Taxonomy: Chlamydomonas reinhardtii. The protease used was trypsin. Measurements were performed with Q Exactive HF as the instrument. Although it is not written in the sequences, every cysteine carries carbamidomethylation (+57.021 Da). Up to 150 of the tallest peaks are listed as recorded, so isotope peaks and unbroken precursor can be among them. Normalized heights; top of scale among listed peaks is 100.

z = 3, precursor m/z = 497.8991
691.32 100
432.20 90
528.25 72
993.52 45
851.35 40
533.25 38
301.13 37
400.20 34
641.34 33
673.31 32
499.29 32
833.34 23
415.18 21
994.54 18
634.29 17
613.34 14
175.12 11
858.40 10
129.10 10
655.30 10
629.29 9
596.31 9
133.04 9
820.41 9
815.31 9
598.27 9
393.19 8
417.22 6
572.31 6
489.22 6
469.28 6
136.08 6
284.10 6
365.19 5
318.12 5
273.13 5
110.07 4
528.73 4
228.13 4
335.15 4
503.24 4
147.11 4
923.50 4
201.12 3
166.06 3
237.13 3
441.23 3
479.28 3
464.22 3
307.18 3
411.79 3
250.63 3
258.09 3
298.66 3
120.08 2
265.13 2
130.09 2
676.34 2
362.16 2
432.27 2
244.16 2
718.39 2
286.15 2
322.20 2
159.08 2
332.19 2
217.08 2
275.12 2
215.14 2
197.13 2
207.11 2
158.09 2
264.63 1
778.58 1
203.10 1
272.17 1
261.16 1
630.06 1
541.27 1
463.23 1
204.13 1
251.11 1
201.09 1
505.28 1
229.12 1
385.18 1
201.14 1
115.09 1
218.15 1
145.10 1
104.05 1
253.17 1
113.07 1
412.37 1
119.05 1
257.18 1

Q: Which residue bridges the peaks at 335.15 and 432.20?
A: The interval measures 97.05 and matches proline (P), residue mass 97.05.

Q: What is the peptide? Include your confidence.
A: YHVQICGTTPCR, probability 0.99

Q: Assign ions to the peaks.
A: y1 at 175.12, y2 at 335.15, y3 at 432.20, y4 at 533.25, y5 at 634.29, y6 at 691.32, y7 at 851.35, b2 at 301.13, b3 at 400.20, b4 at 528.25, b4^2 at 264.63, b5 at 641.34, b7 at 858.40, y1-17 at 158.09, y2-17 at 318.12, y3-17 at 415.18, y6-18 at 673.31, y7-18 at 833.34, a2 at 273.13, a5 at 613.34, GT internal at 159.08, TT internal at 203.10, VQ internal at 228.13, HV internal at 237.13, PC internal at 258.09, HVQ internal at 365.19, imm(H) at 110.07, imm(C(cam)) at 133.04, imm(Y) at 136.08

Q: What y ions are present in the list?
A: y1, y2, y3, y4, y5, y6 and y7.

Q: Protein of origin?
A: NADH:ubiquinone oxidoreductase 24 kD subunit (CHLRE_10g450400v5, Q6V9B3), residues 141 to 152.

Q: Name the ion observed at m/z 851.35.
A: Identity of m/z 851.35: y7 - the last 7 residues (CGTTPCR), charge 1+.